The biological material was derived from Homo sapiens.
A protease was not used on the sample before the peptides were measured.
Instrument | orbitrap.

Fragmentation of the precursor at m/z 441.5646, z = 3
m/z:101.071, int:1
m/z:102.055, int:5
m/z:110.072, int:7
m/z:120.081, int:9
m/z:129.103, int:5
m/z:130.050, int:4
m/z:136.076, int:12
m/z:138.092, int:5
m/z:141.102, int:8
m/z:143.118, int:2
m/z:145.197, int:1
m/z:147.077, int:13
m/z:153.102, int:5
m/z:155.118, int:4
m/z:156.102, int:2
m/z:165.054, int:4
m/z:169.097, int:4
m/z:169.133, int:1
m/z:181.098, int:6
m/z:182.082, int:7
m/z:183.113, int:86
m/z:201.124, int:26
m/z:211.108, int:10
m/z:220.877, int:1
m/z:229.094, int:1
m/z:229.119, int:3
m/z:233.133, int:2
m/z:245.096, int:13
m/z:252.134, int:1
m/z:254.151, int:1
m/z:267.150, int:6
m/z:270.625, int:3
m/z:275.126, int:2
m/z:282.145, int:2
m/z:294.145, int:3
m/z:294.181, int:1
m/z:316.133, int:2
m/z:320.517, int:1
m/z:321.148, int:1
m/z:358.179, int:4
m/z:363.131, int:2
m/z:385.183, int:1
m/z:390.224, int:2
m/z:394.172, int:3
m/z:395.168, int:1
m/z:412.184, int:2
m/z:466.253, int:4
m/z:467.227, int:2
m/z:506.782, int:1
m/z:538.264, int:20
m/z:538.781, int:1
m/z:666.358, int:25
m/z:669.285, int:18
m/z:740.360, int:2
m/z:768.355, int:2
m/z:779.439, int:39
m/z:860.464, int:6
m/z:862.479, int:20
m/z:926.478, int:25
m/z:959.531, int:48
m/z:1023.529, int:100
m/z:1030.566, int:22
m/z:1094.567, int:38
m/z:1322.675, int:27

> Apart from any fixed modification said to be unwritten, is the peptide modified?
The answer is yes: oxidation on M5.

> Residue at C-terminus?
That is tyrosine (Y).

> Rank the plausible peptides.
EVAPM(ox)LKAREY (0.99)

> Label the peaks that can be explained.
102.055	a1
136.076	Imm-Y
141.102	internal-AP-CO
169.097	internal-AP
182.082	y1
201.124	a2
211.108	b2-H2O
229.119	b2
245.096	internal-PM(ox)
282.145	b3-H2O
316.133	internal-APM(ox)
358.179	internal-PM(ox)L
390.224	y6++
467.227	y3
506.782	b9++
538.264	y4
538.781	y9-H2O++
666.358	y5
779.439	y6
862.479	y7-CH4SO
926.478	y7
959.531	y8-CH4SO
1023.529	y8
1030.566	y9-CH4SO
1094.567	y9
1322.675	p

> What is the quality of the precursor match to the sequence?
A theoretical m/z of 441.5640 puts the error at +1.5 ppm.